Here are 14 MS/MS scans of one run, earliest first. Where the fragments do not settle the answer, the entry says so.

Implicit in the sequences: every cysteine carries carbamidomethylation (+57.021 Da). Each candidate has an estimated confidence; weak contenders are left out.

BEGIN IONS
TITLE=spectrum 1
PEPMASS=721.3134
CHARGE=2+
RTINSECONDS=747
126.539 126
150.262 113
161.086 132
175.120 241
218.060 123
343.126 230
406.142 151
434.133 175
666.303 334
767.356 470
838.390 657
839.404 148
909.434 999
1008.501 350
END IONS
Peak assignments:
ion	m/z
y1	175.120
internal-GC	218.060
a4	406.142
b4	434.133
y6	666.303
y7	767.356
y8	838.390
y9	909.434
y10	1008.501
Peptide candidates:
* TDGCVAATSSESTR - 90%
Backbone bonds with an ion: 6 of 13

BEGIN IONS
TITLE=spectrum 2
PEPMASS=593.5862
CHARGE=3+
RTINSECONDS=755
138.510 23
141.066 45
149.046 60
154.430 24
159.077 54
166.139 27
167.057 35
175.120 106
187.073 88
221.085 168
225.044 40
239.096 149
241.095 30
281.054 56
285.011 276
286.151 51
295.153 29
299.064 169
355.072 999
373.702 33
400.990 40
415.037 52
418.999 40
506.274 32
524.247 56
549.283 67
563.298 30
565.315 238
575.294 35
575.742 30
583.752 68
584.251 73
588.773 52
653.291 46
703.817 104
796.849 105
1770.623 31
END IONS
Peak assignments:
ion	m/z
a2	159.077
y1	175.120
b2	187.073
y7²⁺	373.702
y10²⁺	524.247
y11²⁺	588.773
y12²⁺	653.291
y13²⁺	703.817
y15²⁺	796.849
Peptide candidates:
* GEGETEEGEDVSGDGRR - 90%
Backbone bonds with an ion: 7 of 16

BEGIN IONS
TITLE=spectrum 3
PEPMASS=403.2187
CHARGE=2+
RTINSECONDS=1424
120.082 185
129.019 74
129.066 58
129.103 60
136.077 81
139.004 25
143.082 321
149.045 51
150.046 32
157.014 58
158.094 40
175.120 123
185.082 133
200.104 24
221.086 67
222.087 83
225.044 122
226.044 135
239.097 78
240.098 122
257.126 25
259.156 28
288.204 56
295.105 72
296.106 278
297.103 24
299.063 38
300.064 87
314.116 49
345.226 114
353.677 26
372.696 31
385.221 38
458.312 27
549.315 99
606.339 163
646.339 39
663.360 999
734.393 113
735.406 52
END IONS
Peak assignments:
ion	m/z
immonium F	120.082
internal-AG	129.066
b2	143.082
y1-NH3	158.094
y1	175.120
b3	200.104
b4	257.126
y2	288.204
y3	345.226
y4-NH3	385.221
y5	549.315
y6	606.339
y7-NH3	646.339
y7	663.360
y8	734.393
Peptide candidates:
* AAGGFGGIR - 99%
Backbone bonds with an ion: 7 of 8

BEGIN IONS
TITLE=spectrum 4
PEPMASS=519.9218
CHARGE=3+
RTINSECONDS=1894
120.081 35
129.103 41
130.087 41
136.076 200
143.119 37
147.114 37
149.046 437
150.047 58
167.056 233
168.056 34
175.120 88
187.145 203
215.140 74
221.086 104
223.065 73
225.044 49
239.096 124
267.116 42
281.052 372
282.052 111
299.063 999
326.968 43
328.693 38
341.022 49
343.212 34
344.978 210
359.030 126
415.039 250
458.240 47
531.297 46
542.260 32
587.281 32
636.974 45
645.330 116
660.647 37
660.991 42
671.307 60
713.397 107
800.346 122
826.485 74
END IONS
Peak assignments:
ion	m/z
y1	175.120
y3	343.212
y4	458.240
b10-NH3²⁺	542.260
y5	587.281
b7	713.397
Peptide candidates:
* GRLSIGEEEEDAPR - 90%
Backbone bonds with an ion: 5 of 13

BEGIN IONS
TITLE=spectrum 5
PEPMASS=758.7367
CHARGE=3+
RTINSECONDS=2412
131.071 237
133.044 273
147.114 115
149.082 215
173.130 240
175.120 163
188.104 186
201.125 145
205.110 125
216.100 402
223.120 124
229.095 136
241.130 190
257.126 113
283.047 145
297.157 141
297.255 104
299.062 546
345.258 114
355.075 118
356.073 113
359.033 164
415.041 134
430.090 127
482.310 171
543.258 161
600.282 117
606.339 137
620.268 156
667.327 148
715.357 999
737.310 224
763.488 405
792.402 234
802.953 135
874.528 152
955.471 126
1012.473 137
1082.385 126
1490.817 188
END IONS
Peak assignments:
ion	m/z
y1	147.114
y3²⁺	173.130
a2	188.104
b2	216.100
y4	482.310
b5	543.258
y7	763.488
y8-NH3	874.528
y13	1490.817
Peptide candidates:
* NTNNVQISQQQQQPLAHVVK - 90%
Backbone bonds with an ion: 7 of 19

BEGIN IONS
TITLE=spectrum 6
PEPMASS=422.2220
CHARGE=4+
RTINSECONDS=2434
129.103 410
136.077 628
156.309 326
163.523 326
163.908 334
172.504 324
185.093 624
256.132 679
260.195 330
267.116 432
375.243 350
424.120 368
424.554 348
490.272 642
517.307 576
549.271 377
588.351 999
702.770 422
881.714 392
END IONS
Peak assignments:
ion	m/z
y1-H2O	129.103
y2	260.195
b4	490.272
y9²⁺	549.271
Peptide candidates:
* KFDVVPQECVSHIK - 60%

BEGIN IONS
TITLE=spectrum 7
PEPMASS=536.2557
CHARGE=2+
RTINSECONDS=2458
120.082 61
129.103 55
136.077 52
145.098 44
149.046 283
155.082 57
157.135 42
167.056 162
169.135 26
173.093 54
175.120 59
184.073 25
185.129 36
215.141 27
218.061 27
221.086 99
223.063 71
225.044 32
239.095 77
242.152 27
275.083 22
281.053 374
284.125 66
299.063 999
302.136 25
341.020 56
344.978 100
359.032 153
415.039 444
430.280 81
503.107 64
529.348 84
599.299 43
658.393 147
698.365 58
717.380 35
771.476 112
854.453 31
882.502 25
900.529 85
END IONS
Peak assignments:
ion	m/z
immonium F	120.082
immonium Y	136.077
y1	175.120
b2	218.061
b3	275.083
y5	599.299
y6	698.365
y8	854.453
Peptide candidates:
* GCGVVGFYGR - 90%
Backbone bonds with an ion: 5 of 9
Further peaks fit a co-eluting peptide: ATEIEVGVVR, 2+, precursor 536.80. Ions: b2 173.093, b3 302.136, y4 430.280, y5 529.348, y6 658.393, y7 771.476

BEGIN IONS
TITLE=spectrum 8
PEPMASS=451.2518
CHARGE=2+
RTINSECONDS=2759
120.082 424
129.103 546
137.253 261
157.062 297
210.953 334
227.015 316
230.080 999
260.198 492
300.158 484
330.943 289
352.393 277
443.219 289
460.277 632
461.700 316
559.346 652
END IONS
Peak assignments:
ion	m/z
y1-H2O	129.103
b2	230.080
y4	460.277
y5	559.346
Peptide candidates:
* DNIVALEK - 90%
Backbone bonds with an ion: 3 of 7

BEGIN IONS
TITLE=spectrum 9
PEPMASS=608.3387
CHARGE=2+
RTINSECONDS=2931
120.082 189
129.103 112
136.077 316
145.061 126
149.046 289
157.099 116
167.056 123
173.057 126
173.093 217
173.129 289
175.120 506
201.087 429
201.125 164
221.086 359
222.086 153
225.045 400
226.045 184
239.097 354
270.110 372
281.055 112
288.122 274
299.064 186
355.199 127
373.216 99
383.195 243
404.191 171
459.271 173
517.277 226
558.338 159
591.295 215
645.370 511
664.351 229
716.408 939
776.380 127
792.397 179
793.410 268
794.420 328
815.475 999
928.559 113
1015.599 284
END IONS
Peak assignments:
ion	m/z
a2	173.093
internal-SI-CO	173.129
y1	175.120
b2	201.087
internal-SI	201.125
b3-H2O	270.110
b3	288.122
b4-H2O	383.195
y4	459.271
y5	558.338
y6	645.370
y7	716.408
y8	815.475
y9	928.559
y10	1015.599
Peptide candidates:
* AESIVASVVANR - 99%
Backbone bonds with an ion: 8 of 11

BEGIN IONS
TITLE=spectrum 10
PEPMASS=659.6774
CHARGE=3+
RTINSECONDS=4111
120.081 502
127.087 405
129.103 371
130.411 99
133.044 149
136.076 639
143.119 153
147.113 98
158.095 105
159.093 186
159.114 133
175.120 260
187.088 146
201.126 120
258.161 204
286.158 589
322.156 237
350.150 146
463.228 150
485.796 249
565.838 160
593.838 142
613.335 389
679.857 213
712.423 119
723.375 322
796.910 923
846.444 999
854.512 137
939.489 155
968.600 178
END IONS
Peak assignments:
ion	m/z
immonium F	120.081
y1-NH3	158.095
immonium W	159.093
y1	175.120
internal-VT	201.126
a2	258.161
b2	286.158
y9²⁺	485.796
y11²⁺	593.838
y13²⁺	679.857
y14²⁺	723.375
y15²⁺	796.910
y16²⁺	846.444
y17²⁺	939.489
Peptide candidates:
* VWVFSGDTDGRIPVTATR - 90%
Backbone bonds with an ion: 8 of 17

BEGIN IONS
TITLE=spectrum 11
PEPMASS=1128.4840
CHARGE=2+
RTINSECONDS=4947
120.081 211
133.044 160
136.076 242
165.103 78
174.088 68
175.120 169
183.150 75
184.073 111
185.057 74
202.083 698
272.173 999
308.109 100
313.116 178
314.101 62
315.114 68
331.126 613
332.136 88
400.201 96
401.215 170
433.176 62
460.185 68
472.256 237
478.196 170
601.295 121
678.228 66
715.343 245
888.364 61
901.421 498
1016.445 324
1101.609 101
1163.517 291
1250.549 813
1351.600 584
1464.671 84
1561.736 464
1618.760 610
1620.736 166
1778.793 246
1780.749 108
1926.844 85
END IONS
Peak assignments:
ion	m/z
immonium F	120.081
immonium C(cam)	133.044
a2	174.088
y1	175.120
b2-H2O	184.073
b2-NH3	185.057
b2	202.083
y2	272.173
internal-FC	308.109
b3-H2O	313.116
b3-NH3	314.101
internal-CGP	315.114
b3	331.126
y3	401.215
b4-H2O	460.185
y4	472.256
b4	478.196
y5	601.295
b6-NH3	678.228
y6	715.343
b8-NH3	888.364
y7	901.421
y8	1016.445
y9	1163.517
y10	1250.549
y11	1351.600
y12	1464.671
y13	1561.736
y14	1618.760
y15	1778.793
Peptide candidates:
* NSEFCGPLTSFDWNEAEPR - 99%
Backbone bonds with an ion: 17 of 18
Taxon: Arabidopsis thaliana

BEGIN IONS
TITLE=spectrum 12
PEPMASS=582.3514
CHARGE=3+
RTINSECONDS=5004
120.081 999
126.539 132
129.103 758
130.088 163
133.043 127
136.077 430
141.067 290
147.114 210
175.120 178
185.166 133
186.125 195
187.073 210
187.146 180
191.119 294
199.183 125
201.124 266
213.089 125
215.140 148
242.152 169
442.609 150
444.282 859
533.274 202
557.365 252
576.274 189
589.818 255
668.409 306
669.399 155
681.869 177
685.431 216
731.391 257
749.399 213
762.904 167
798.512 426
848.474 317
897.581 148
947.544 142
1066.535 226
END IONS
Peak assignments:
ion	m/z
immonium F	120.081
y1-H2O	129.103
y1-NH3	130.088
y1	147.114
internal-GK	186.125
a2	191.119
internal-TV	201.124
internal-LQ	242.152
y4	444.282
y5	557.365
y6-NH3	668.409
y6	685.431
b7-H2O	731.391
b7	749.399
y7	798.512
b8	848.474
y8	897.581
b9	947.544
Peptide candidates:
* FAGKFPTVVLQLPSLK - 90%
Backbone bonds with an ion: 7 of 15

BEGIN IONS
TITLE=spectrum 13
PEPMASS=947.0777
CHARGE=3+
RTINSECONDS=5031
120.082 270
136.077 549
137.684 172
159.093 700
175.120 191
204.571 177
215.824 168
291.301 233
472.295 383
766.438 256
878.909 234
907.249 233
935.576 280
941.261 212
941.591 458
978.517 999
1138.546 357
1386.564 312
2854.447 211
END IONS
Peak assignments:
ion	m/z
immonium F	120.082
immonium Y	136.077
immonium W	159.093
y1	175.120
y4	472.295
y6	766.438
y8	978.517
y9	1138.546
b13	1386.564
Peptide candidates:
* SPEPLHYDDGSGMWECPDFFPVTR - 90%
Backbone bonds with an ion: 6 of 23

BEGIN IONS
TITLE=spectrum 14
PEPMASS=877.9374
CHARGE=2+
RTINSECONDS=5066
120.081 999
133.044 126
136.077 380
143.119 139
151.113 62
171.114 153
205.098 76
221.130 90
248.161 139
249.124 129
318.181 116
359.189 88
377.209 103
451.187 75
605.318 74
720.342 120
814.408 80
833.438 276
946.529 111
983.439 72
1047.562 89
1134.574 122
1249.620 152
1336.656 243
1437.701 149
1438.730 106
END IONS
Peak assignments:
ion	m/z
immonium F	120.081
a2	143.119
b2	171.114
internal-FT-CO	221.130
y2	248.161
internal-FT	249.124
b3	318.181
y3-H2O	359.189
y3	377.209
internal-FTSD	451.187
y5	605.318
y6	720.342
y7	833.438
y9	1047.562
y11	1249.620
y12	1336.656
y13	1437.701
Peptide candidates:
* GLFTSDSTLLDDIETK - 99%
Backbone bonds with an ion: 10 of 15

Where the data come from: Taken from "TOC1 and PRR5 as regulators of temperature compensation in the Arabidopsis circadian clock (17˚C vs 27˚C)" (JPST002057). Sample: Arabidopsis thaliana. The study asks how the Arabidopsis circadian clock keeps a near-24 h period across ambient temperatures, focusing on the clock repressors TOC1 and PRR5 and their temperature-dependent ubiquitination and degradation by the E3 ligase LKP2. The protease here was trypsin. Instrument: Orbitrap Exploris 480 (fragmentation by HCD).